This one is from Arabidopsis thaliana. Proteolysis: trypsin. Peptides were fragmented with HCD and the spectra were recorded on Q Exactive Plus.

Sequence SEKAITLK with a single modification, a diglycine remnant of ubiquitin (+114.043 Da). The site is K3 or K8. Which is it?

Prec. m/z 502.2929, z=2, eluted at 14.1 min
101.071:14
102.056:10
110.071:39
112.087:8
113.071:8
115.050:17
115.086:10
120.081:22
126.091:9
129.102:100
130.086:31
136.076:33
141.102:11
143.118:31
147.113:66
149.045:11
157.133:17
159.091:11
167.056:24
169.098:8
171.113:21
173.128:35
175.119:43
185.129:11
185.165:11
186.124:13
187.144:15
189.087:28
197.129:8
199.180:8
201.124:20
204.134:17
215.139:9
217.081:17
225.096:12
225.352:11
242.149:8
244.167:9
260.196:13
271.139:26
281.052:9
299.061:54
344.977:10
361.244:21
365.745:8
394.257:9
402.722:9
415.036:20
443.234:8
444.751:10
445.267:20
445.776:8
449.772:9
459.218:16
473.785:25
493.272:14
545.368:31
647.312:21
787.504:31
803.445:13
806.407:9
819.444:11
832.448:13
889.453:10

The assignment to K3 agrees with y(1) at 147.113, y(3) at 361.244 and y(5) at 545.368, while the assignment to K8 does not. Modified at K3: SEK[+114.0429]AITLK.

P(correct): 98%
Ions assigned: 147.113 y(1), 260.196 y(2), 361.244 y(3), 545.368 y(5), 787.504 y(6), 394.257 y(6) 2+, 217.081 b(2), 459.218 b(3), 129.102 y(1)-H2O, 130.086 y(1)-NH3, 449.772 y(7)-H2O 2+, 189.087 a(2), 102.056 imm. E